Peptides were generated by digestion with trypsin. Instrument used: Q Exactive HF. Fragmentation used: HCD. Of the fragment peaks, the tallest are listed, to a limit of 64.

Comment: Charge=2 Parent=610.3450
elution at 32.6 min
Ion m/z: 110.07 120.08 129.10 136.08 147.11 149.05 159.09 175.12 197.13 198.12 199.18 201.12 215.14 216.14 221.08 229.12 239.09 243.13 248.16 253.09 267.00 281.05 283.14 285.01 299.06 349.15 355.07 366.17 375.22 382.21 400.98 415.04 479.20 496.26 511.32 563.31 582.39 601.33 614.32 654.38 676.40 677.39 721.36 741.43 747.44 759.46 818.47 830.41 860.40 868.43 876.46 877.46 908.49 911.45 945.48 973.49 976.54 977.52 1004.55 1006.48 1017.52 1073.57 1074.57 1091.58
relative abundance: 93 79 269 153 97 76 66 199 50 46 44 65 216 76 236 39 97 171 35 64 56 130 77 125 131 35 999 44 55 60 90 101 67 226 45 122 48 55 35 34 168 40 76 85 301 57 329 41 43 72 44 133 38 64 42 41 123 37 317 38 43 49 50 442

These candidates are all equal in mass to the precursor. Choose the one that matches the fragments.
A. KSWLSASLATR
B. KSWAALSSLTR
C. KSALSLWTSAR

Answer: B
The matched b and y ions number 5 for A, 7 for B and 4 for C.

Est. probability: 99%
Annotated peaks:
immonium W: 159.09
y1+: 175.12
b2-H2O+: 198.12
y5+: 563.31
prec-H2O++: 601.33
y6+: 676.40
y7+: 747.44
y8+: 818.47
y9+: 1004.55
y10-H2O+: 1073.57
y10-H2O+ isotope: 1074.57
y10+: 1091.58